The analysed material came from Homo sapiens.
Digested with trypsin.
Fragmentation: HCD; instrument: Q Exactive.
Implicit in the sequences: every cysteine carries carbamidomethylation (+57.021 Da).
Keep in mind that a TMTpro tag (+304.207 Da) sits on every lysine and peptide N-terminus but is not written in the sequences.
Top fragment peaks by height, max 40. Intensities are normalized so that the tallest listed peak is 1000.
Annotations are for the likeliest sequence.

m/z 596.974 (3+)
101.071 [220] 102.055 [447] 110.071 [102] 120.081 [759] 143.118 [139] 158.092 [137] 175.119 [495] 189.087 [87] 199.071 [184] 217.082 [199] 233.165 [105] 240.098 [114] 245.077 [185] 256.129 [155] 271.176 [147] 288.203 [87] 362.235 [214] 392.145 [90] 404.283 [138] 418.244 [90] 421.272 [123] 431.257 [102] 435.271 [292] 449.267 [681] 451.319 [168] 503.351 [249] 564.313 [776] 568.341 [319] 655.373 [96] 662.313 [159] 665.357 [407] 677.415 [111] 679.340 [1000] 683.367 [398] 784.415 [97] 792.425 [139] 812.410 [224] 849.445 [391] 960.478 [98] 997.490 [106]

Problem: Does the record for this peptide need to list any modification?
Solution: Yes, report deamidation on N9.

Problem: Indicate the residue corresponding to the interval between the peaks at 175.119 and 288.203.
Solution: Difference 113.084, in line with leucine or isoleucine (L/I) (residue mass 113.084).

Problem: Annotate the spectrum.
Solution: y1 = 175.119, y2 = 288.203, y3 = 435.271, y4 = 564.313, y5 = 679.340, y6 = 792.425, y7 = 849.445, b1 = 362.235, b2 = 449.267, b4 = 683.367, b5 = 812.410, b7 = 997.490, y1-NH3 = 158.092, y2-NH3 = 271.176, y3-NH3 = 418.244, y5-NH3 = 662.313, y8-NH3 = 960.478, b2-H2O = 431.257, b4-H2O = 665.357, a2 = 421.272, a3 = 568.341, a4 = 655.373, a5 = 784.415, internal-SE-CO = 189.087, internal-SE-H2O = 199.071, internal-SE = 217.082, internal-N[Deamidated]E = 245.077, internal-N[Deamidated]EF = 392.145, imm(Q) = 101.071, imm(E) = 102.055, imm(F) = 120.081

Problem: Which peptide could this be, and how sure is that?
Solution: GSFSEQGIN[Deamidated]EFLR (firm, 99%)

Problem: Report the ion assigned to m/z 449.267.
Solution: The ion b2 gives the peak at m/z 449.267; it corresponds to the first 2 residues (GS), charge 1+.

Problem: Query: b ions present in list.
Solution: b1, b2, b4, b5 and b7.

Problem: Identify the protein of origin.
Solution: Protein disulfide-isomerase A6 (PDIA6, Q15084), residues 374 to 386.

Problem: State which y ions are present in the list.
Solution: y1, y2, y3, y4, y5, y6 and y7.